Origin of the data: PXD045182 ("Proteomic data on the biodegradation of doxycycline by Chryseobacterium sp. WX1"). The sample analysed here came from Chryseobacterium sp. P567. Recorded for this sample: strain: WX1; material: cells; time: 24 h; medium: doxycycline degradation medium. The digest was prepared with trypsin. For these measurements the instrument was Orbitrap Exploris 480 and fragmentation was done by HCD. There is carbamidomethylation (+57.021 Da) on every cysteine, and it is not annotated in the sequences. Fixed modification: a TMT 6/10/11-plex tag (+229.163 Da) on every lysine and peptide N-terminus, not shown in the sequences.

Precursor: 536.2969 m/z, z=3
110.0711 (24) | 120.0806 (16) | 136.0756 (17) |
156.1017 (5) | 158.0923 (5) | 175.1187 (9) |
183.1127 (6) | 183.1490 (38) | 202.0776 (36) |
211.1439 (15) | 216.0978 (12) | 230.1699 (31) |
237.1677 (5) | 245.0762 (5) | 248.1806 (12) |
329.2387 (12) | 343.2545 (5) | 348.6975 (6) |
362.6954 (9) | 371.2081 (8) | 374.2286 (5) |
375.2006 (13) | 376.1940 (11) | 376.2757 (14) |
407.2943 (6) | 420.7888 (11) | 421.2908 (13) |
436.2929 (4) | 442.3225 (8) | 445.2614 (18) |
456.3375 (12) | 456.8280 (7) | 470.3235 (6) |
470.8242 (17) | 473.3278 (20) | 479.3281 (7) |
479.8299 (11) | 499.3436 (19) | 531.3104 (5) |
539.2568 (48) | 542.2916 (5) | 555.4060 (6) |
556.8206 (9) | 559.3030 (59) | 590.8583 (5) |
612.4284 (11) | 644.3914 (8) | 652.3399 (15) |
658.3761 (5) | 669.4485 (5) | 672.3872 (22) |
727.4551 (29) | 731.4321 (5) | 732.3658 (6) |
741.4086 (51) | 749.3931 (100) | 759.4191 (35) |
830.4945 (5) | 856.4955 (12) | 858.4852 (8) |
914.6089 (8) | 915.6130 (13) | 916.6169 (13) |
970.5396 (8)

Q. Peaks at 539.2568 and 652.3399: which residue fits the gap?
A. It works out to 113.0831, which fits leucine or isoleucine (L/I) (residue mass 113.0841).

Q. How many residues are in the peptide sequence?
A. Residues: 14.

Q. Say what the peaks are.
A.
* 136.0756 = immonium Y
* 158.0923 = y1-NH3
* 175.1187 = y1
* 183.1490 = internal PI-CO
* 211.1439 = internal PI
* 230.1699 = intact tag
* 375.2006 = y7^2
* 376.1940 = y4
* 445.2614 = b3
* 531.3104 = a4
* 539.2568 = y5
* 559.3030 = b4
* 644.3914 = a5
* 652.3399 = y6
* 672.3872 = b5
* 732.3658 = y7-NH3
* 741.4086 = b6-H2O
* 749.3931 = y7
* 759.4191 = b6
* 830.4945 = a7
* 858.4852 = b7

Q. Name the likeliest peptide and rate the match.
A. GSANLSVPIYSGGR (confidence 99%)

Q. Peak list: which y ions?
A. y1, y4, y5, y6 and y7.

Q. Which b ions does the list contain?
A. b3, b4, b5, b6 and b7.